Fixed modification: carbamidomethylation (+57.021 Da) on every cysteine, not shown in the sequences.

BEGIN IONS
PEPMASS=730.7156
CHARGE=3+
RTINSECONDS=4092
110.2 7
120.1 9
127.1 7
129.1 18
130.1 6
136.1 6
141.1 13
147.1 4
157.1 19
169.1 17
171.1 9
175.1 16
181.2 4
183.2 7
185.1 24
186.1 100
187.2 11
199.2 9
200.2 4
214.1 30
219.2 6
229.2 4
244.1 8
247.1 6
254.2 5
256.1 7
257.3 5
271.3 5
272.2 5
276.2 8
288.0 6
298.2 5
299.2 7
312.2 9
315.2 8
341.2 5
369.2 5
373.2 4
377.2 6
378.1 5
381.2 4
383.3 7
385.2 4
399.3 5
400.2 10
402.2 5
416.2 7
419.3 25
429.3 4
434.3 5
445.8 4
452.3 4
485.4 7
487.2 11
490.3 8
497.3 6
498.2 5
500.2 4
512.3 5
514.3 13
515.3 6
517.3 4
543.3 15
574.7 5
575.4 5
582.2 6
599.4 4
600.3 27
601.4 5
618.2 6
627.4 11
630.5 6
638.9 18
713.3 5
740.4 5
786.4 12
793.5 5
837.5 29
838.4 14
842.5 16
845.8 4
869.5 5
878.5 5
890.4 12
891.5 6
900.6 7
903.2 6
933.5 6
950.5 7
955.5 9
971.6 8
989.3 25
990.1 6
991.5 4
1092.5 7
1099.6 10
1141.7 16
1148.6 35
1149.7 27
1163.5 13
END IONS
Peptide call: NVGDDLNEGKPTLPLLHAMR
Reliability: secure
Calculated mass: 2189.1263 Da
Bond coverage: 11 of 19
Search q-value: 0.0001
Order not fixed by the main ion series: N1-V2, D4-G9, P11-T12, A18-M19
Peak annotations:
110.2	imm H
157.1	y1-H2O
175.1	y1
186.1	a2
214.1	b2
271.3	b3
369.2	b4-NH3
377.2	y3
419.3	y7++
514.3	y4
627.4	y5
638.9	y11++
740.4	y6
837.5	y7
838.4	y7 13C
933.5	y8-NH3
950.5	y8
989.3	y18++
1148.6	y10
1149.7	y10 13C

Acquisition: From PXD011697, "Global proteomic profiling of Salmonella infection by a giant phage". The digest was prepared with trypsin. Mass spectrometer: Orbitrap Fusion Lumos. Low-resolution MS/MS; allow 0.5 m/z on fragment masses.